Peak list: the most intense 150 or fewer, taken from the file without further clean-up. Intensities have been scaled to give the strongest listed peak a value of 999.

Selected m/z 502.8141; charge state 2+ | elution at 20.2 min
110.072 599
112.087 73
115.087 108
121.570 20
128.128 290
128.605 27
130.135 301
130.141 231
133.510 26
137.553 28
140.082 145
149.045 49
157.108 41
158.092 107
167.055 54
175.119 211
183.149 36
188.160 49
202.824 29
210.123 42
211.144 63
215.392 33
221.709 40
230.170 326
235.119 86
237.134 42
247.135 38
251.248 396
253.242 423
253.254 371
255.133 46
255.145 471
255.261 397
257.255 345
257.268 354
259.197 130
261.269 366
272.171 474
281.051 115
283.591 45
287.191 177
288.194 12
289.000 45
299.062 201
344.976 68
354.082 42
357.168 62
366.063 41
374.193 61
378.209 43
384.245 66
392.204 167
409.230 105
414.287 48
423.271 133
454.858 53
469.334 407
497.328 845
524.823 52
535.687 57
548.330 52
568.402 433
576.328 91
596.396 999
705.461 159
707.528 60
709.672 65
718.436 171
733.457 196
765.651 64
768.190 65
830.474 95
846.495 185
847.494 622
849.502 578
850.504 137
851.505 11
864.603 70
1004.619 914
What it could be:
#1 [+229.1629]-GPLVHPR (99%)
Monoisotopic mass: 1003.6130 Da
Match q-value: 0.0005
Labelled peaks:
175.119  y1
272.171  y2
409.230  y3
718.436  y6
287.191  b1
384.245  b2
497.328  b3
596.396  b4
733.457  b5
157.108  y1-H2O
158.092  y1-NH3
255.145  y2-NH3
392.204  y3-NH3
259.197  a1
469.334  a3
568.402  a4
705.461  a5
1004.619  prec
110.072  imm. H
112.087  imm. R-NH3
230.170  tag ion
128.128  reporter ion
130.135  reporter ion
130.141  reporter ion
288.194  b1 M+1

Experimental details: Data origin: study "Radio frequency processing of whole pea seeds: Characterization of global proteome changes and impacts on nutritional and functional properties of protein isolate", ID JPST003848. The sample originates from Lathyrus oleraceus subsp. oleraceus. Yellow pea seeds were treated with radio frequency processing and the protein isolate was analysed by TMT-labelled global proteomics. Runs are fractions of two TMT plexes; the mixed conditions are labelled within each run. Sample details: material: seed protein isolate. Protease used: trypsin. Instrument of acquisition: Q Exactive.